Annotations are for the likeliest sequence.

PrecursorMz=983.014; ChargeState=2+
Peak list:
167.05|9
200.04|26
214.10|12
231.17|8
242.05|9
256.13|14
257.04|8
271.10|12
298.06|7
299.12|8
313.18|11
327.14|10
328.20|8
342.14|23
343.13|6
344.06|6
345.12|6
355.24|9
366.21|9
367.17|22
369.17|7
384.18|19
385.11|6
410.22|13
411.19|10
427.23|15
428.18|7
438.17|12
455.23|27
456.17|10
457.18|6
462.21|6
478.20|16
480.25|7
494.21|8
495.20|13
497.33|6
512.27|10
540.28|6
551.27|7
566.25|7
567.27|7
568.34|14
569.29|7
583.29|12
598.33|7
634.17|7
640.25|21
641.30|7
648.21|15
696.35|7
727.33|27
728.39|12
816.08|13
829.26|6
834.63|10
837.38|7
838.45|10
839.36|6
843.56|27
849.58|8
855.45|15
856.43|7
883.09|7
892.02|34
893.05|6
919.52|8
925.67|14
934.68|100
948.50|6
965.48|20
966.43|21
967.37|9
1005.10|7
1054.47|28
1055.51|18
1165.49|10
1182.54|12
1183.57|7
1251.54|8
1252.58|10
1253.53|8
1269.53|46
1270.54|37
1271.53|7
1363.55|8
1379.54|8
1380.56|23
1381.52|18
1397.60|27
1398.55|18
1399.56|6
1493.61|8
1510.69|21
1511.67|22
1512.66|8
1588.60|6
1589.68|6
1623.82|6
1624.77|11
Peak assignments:
256.13: y(2)+
384.18: y(3)+
512.27: y(4)+
583.29: y(5)+
640.25: y(6)+
727.33: y(7)+
855.45: y(8)+
1054.47: y(10)+
1182.54: y(11)+
1269.53: y(12)+
1397.60: y(13)+
1510.69: y(14)+
1623.82: y(15)+
214.10: b(3)+
342.14: b(4)+
455.23: b(5)+
568.34: b(6)+
696.35: b(7)+
366.21: y(3)-H2O+
367.17: y(3)-NH3+
494.21: y(4)-H2O+
495.20: y(4)-NH3+
566.25: y(5)-NH3+
837.38: y(8)-H2O+
838.45: y(8)-NH3+
966.43: y(9)-NH3+
1165.49: y(11)-NH3+
1251.54: y(12)-H2O+
1252.58: y(12)-NH3+
1379.54: y(13)-H2O+
1380.56: y(13)-NH3+
438.17: b(5)-NH3+
551.27: b(6)-NH3+
427.23: a(5)+
540.28: a(6)+
965.48: b(10)-NH3+ or y(9)-H2O+
385.11: y(3)+ isotope
456.17: b(5)+ isotope
641.30: y(6)+ isotope
728.39: y(7)+ isotope
839.36: y(8)-NH3+ isotope
856.43: y(8)+ isotope
967.37: y(9)-NH3+ isotope
1055.51: y(10)+ isotope
1183.57: y(11)+ isotope
1253.53: y(12)-NH3+ isotope
1270.54: y(12)+ isotope
1381.52: y(13)-NH3+ isotope
1398.55: y(13)+ isotope
1511.67: y(14)+ isotope
Rank 1: AAAQLLQSQAQQSGAQQTK(+8)
Chance of being right: 0.99
Mods: a heavy SILAC label on K19 | Formula: C74[13C]6H137N25[15N]2O30 | Taxon: Homo sapiens | Precursor neutral mass: 1964.013 Da | Order taken from the database: A10-Q11, T18-K19

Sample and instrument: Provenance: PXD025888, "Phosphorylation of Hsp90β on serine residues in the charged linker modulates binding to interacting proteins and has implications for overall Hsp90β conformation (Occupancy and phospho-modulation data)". Species: Homo sapiens. Which instrument? Orbitrap Fusion. Fragment m/z values are accurate only to about 0.5.